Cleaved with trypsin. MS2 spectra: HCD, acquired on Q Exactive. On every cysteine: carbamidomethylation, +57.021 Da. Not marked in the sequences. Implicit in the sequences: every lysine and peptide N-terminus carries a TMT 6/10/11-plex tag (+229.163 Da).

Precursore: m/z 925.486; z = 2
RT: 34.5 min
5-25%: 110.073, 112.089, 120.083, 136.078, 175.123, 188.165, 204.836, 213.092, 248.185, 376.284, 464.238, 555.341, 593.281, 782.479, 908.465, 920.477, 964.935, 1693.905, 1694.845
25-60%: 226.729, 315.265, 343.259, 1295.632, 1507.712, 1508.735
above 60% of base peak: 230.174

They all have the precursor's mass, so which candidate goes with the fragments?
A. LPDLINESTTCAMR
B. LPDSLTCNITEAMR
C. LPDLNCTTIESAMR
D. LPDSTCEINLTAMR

Candidate C: LPDLNCTTIESAMR. Matches among the b and y ions: 5 for A, 5 for B, 9 for C and 5 for D.

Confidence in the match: 0.99
Peak annotations: 112.089 [immonium R-NH3] | 175.123 [y1] | 213.092 [int(PD)] | 230.174 [intact tag] | 315.265 [a1] | 343.259 [b1] | 464.238 [y4] | 555.341 [b3] | 593.281 [y5] | 782.479 [b5] | 908.465 [y8] | 1295.632 [y11] | 1507.712 [y13] | 1508.735 [y13 isotope]